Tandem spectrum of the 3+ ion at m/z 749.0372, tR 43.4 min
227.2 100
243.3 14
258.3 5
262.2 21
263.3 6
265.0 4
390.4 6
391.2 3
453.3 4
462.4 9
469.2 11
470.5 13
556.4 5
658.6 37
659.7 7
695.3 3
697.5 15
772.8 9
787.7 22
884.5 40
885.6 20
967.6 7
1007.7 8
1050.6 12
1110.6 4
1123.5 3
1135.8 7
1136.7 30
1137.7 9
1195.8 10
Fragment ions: 262.2 -> y2 +SR, 462.4 -> y4 +AE, 658.6 -> y6 +PV, 787.7 -> y7 +E, 884.5 -> y8 +P, 1110.6 -> y10 +PE, 967.6 -> y17^2, 1135.8 -> b10, 659.7 -> y6+i, 885.6 -> y8+i
First choice: LPTEPEPELEPEPEPVAESR - high
PTMs: none; Chemical formula: C98H153N23O37; Matched intensity: 39%; Backbone bonds with an ion: 7 of 19; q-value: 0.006; Protein: Sperm equatorial segment protein 1 (Spesp1, Q9D5A0); Taxon: Mus musculus; Precursor neutral mass: 2244.090 Da

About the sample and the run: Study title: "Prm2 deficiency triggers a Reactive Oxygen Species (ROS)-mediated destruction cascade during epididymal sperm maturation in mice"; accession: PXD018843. The origin of the sample is Mus musculus. Enzyme: trypsin. Acquisition details: instrument LTQ Orbitrap Elite, fragmentation CID. The fragment scans are low resolution (about ±0.5 m/z).